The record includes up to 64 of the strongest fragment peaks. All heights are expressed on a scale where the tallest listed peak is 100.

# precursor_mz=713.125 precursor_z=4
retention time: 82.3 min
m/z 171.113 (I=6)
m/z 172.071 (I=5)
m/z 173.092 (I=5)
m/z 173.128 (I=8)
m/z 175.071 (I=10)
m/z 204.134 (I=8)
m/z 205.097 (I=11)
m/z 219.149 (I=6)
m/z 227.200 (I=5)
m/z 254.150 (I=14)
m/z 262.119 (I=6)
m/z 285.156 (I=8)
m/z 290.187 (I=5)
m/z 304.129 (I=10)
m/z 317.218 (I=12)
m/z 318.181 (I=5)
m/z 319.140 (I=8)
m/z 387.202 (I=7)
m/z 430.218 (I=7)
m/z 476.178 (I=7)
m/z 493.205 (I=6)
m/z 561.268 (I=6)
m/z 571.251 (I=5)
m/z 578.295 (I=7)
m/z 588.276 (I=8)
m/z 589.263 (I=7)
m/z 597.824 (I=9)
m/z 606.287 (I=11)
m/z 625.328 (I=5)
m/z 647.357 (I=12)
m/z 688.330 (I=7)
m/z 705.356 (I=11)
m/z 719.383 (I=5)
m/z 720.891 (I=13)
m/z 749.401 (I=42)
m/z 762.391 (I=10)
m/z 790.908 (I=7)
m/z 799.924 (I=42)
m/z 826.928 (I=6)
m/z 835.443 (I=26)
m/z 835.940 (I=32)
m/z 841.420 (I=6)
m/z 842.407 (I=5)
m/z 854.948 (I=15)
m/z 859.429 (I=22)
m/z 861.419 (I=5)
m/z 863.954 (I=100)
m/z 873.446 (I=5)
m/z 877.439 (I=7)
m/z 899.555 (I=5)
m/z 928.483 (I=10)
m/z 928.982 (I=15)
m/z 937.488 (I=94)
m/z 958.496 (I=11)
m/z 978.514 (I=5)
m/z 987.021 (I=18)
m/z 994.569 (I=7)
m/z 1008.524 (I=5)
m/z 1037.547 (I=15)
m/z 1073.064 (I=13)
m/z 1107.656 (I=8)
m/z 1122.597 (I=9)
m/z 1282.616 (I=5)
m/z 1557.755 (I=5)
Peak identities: 204.134: y2; 317.218: y3; 719.383: y6; 597.824: y10++; 647.357: y11++; 720.891: y12++; 749.401: y13++; 799.924: y14++; 835.443: y15++; 863.954: y16++; 937.488: y17++; 625.328: y17+++; 987.021: y18++; 1037.547: y19++; 1073.064: y20++; 1122.597: y21++; 175.071: b2; 493.205: b5; 606.287: b6; 705.356: b7; 877.439: b9; 826.928: y15-NH3++; 854.948: y16-H2O++; 928.483: y17-H2O++; 928.982: y17-NH3++; 978.514: y18-NH3++; 304.129: b3-H2O; 476.178: b5-NH3; 588.276: b6-H2O; 589.263: b6-NH3; 688.330: b7-NH3; 859.429: b9-H2O; 958.496: b10-H2O; 578.295: a6; 171.113: int GI; 172.071: int NG; 173.092: int AT; 205.097: int FG; 262.119: int FN; 285.156: int NGI; 319.140: int FNG; 835.940: y15++ isotope
Call: SSFNGIVATVFGATGFVGRYVC(cam)NKLGK
How sure: 99%
PTMs: carbamidomethylation on C22 | Elemental formula: C129H201N35O36S | Monoisotopic mass: 2848.4694 Da | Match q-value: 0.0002 | Measured neutral mass: 2848.471 Da

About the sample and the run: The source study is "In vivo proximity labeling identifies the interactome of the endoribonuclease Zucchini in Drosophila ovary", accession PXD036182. The analysed material came from Drosophila melanogaster. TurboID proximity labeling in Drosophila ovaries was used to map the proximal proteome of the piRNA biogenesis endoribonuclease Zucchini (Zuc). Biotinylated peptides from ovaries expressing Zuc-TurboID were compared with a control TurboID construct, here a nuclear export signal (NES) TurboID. Sample details: material: ovary; extract: streptavidin-enriched biotinylated peptides. Digest: trypsin. MS instrument: Orbitrap Eclipse | fragmentation: HCD.